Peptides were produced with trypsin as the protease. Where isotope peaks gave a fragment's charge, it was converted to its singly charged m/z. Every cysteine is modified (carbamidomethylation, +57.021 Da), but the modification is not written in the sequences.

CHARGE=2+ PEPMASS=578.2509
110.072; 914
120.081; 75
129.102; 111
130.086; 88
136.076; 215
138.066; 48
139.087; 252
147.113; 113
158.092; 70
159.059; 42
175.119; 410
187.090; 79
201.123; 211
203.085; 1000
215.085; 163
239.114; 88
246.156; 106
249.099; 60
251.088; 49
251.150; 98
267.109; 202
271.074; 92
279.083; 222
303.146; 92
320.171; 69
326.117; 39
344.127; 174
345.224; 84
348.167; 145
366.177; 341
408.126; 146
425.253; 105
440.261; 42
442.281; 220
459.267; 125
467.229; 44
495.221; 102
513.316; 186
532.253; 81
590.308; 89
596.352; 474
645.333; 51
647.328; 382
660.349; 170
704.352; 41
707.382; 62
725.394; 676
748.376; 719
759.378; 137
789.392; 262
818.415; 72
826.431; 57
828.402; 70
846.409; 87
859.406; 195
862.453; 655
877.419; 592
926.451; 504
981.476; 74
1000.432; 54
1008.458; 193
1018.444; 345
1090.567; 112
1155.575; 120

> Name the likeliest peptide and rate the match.
1) M[Oxidation]METGMNVAR (very likely)

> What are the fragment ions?
158.092 -> y1-NH3; 175.119 -> y1; 215.085 -> b2-CH4SO; 246.156 -> y2; 251.088 -> a2; 279.083 -> b2; 344.127 -> b3-CH4SO; 345.224 -> y3; 366.177 -> y7-NH3++; 408.126 -> b3; 459.267 -> y4; 590.308 -> y5; 647.328 -> y6; 748.376 -> y7; 859.406 -> y8-H2O; 877.419 -> y8; 1008.458 -> y9

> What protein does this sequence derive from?
Pyruvate kinase (LOC118281561, A0A2H1V6Z8, Spodoptera frugiperda), residues 69 to 78; number of other genes with the same peptide: 2.

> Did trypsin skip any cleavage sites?
No missed cleavages.